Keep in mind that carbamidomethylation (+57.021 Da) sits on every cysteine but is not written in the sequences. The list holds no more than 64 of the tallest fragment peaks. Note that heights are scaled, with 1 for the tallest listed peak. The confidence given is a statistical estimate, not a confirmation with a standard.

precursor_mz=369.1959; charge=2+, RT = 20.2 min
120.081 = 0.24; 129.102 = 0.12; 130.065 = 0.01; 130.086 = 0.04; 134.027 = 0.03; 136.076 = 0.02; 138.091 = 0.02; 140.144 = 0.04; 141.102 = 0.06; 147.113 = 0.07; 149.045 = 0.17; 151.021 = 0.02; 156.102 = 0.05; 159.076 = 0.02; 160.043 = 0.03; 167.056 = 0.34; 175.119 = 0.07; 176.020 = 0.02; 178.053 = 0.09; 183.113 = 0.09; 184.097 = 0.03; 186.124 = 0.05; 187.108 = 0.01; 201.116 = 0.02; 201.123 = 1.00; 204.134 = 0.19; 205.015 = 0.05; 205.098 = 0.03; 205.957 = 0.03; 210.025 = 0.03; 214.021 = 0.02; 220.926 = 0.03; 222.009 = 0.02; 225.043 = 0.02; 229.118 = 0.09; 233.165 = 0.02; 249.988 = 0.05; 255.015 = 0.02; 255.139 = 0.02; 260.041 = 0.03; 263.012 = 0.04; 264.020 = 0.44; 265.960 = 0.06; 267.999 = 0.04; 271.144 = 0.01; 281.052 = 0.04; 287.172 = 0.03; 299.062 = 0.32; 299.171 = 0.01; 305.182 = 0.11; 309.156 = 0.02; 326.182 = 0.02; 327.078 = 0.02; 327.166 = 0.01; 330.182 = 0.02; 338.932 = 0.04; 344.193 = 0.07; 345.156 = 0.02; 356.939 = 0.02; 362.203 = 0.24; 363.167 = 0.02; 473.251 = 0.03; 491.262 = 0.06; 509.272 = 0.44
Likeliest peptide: DLFGTGK 99%
Modifications: none
Elemental formula: C33H52N8O11
Theoretical neutral mass: 736.3756 Da
Precursor error: +2.3 ppm
Share of listed intensity explained: 52%
Bond coverage: 5 of 6
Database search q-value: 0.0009
Protein match: Zona pellucida sperm-binding protein 3 (ZP3, P21754)
Location: 58-64
Taxon: Homo sapiens
Observed mass: 736.377 Da
Order taken from the database: D1-L2
Fragment ions: {"a2": 201.123, "y5": 509.272, "immonium F": 120.081, "y4": 362.203, "y2": 204.134, "y1-H2O": 129.102, "y3": 305.182, "b2": 229.118, "y1": 147.113, "y4-H2O": 344.193, "y5-H2O": 491.262, "y2-H2O": 186.124, "y1-NH3": 130.086, "y3-H2O": 287.172, "int(FG)": 205.098, "int(FGTG)": 363.167, "int(GT)": 159.076, "y5++": 255.139, "y2-NH3": 187.108}

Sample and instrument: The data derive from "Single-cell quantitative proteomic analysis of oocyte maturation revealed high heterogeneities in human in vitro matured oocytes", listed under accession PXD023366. Origin (species): Homo sapiens. Single-cell label-free proteomics compared human oocytes at the germinal vesicle (immature) stage with metaphase II oocytes matured in vitro or in vivo, to describe protein changes during maturation and heterogeneity of in vitro matured oocytes. Several oocytes were often taken from the same donor. Sample details: material: oocyte (single cell); time: germinal vesicle stage; treatment: none (immature). Digest: trypsin. Mass spectrometer Q Exactive HF, fragmentation HCD.